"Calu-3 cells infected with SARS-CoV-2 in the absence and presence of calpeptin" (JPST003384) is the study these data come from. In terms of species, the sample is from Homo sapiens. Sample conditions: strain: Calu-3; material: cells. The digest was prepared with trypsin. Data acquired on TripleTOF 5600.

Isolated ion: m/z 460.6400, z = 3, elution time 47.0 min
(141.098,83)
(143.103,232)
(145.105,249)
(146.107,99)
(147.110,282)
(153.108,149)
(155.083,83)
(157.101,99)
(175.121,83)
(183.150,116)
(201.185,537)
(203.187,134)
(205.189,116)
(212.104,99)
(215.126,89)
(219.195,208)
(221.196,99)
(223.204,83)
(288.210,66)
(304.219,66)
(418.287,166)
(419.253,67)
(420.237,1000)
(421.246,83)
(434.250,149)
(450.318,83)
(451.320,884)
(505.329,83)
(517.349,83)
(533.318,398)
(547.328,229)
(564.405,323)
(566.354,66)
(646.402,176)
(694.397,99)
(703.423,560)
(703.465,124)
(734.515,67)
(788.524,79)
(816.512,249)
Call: [+304.2054]-DLLGIIK[+304.2054] 50%; alternatively [+304.2054]-DLLGLLK[+304.2054] 50%
The I/L forms fit the peaks equally well.
Neutral mass: 1378.898 Da
Fragment matches under the best match: b1 = 420.237, y1 = 451.320, a2 = 505.329, b2 = 533.318, y2 = 564.405, b3 = 646.402, b4 = 703.423, y4 = 734.515, b5 = 816.512